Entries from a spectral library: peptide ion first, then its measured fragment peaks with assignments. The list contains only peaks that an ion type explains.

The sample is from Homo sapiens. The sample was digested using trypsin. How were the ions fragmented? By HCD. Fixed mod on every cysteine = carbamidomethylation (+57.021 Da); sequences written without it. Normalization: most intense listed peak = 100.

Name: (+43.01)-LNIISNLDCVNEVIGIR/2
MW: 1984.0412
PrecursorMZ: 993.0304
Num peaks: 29
129.102 8 a1
157.097 15 b1
175.119 30 y1
200.139 7 internal-NI-CO
228.134 20 internal-NI
271.140 78 b2
288.202 4 y2
341.218 8 internal-NII
345.224 49 y3
356.229 31 a3
384.224 100 b3
428.251 3 internal-NIIS
458.308 19 y4
497.308 31 b4
557.376 10 y5
566.332 3 b5-H2O
584.341 4 b5
686.420 5 y6
800.461 18 y7
811.466 15 b7
899.536 5 y8
1059.559 16 y9
1174.587 32 y10
1287.671 11 y11
1401.717 13 y12
1471.723 6 y13-NH3
1488.746 40 y13
1584.812 4 y14-NH3
1601.833 15 y14
Match probability: 0.99

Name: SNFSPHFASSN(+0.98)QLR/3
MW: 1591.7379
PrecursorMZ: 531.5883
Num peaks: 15
110.072 100 imm(H)
120.081 22 imm(F)
174.088 20 a2
175.119 22 y1
185.056 15 b2-NH3
202.083 53 b2
235.119 24 internal-PH
416.261 24 y3
579.289 55 y10^2
618.320 15 y5
622.806 18 y11^2
696.342 32 y12^2
705.353 20 y6
776.393 32 y7
923.460 45 y8
Match probability: 0.95

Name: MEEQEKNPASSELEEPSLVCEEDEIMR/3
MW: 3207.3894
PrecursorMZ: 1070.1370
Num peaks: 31
233.095 10 a2
241.081 8 internal-EE-H2O
243.133 12 internal-EL
258.108 9 internal-EQ
259.092 9 internal-EE
261.090 18 b2
280.165 13 internal-PSL-H2O
298.175 13 internal-PSL
306.158 6 y2
372.175 7 internal-ELE
390.132 6 b3
419.243 6 y3
518.189 6 b4
548.287 20 y4
607.260 9 b11-H2O^2
647.233 9 b5
663.310 9 y5
671.783 8 b12-H2O^2
739.334 14 y12^2
792.353 11 y6
889.372 31 b7
921.395 11 y7
1057.449 9 b9
1081.428 59 y8
1144.481 9 b10
1180.494 40 y9
1293.582 12 y10
1360.553 9 b12
1477.662 100 y12
1606.699 16 y13
1731.731 13 b15
Match probability: 0.99

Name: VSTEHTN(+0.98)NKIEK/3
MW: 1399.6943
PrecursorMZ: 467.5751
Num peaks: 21
110.073 6 imm(H)
129.104 16 y1-H2O
130.088 7 y1-NH3
147.114 13 y1
159.114 17 a2
187.110 11 b2
258.148 10 y2-H2O
276.158 11 y2
389.244 7 y3
483.760 9 y8-H2O^2
492.764 21 y8^2
548.281 7 y9-H2O^2
557.289 8 y9^2
598.802 11 y10-H2O^2
607.811 40 y10^2
631.388 6 y5
642.321 25 y11-H2O^2
651.327 100 y11^2
746.409 6 y6
847.457 14 y7
984.516 7 y8
Match probability: 0.90
Runners-up: VSTEHTNN(+0.98)KIEK [0.10]